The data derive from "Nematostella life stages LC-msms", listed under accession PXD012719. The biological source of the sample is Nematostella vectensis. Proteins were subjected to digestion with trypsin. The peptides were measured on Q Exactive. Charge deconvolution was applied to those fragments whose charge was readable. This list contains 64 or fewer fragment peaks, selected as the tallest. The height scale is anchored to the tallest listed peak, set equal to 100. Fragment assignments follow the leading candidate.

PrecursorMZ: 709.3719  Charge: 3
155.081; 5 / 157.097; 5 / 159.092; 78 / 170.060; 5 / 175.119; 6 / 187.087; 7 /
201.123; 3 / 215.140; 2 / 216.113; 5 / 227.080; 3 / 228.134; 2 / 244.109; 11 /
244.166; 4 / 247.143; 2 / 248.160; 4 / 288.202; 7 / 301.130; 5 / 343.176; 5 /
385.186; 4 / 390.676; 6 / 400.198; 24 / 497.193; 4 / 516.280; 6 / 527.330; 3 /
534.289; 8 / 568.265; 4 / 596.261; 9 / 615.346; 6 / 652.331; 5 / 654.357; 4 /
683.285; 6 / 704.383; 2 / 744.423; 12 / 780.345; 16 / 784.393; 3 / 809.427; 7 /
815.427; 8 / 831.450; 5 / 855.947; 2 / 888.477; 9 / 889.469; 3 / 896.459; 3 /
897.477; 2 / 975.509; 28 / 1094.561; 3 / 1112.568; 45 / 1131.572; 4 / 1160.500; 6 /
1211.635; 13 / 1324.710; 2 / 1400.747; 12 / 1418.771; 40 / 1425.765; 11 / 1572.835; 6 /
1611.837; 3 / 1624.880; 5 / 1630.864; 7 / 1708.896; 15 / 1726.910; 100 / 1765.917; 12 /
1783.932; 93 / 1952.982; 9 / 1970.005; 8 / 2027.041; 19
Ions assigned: y2+ (248.160) | y5+ (534.289) | y7+ (744.423) | y8+ (831.450) | y9+ (888.477) | y10+ (975.509) | y11+ (1112.568) | y12+ (1211.635) | y13+ (1324.710) | y14+ (1425.765) | y15+ (1572.835) | y16++ (815.427) | y17+ (1726.910) | y18+ (1783.932) | y19+ (1970.005) | y20+ (2027.041) | b2+ (157.097) | b3+ (343.176) | b4+ (400.198) | y5-H2O+ (516.280) | y11-H2O+ (1094.561) | y14-H2O++ (704.383) | y16-H2O+ (1611.837) | y17-H2O+ (1708.896) | y18-H2O+ (1765.917) | y19-NH3+ (1952.982) | GP internal (155.081) | TL internal (215.140) | GW-CO internal (216.113) | GW internal (244.109) | GWG internal (301.130) | PGFTLV internal (615.346) | imm W (159.092)
Putative IDs:
1. VGWGPGFTLVHSGSPLGTQTK, 0.99
Calculated mass: 2125.0956 Da; Precursor error: -0.8 ppm; Bonds covered: 16 of 20; From protein: Nuclear pore complex protein Nup98-Nup96 (NEMVEDRAFT_v1g103213, A7S3D3); Protein positions: 407-427; Species: Nematostella vectensis; Measured neutral mass: 2125.094 Da; Order not fixed by the main ion series: P15-L16, G17-Q19, T20-K21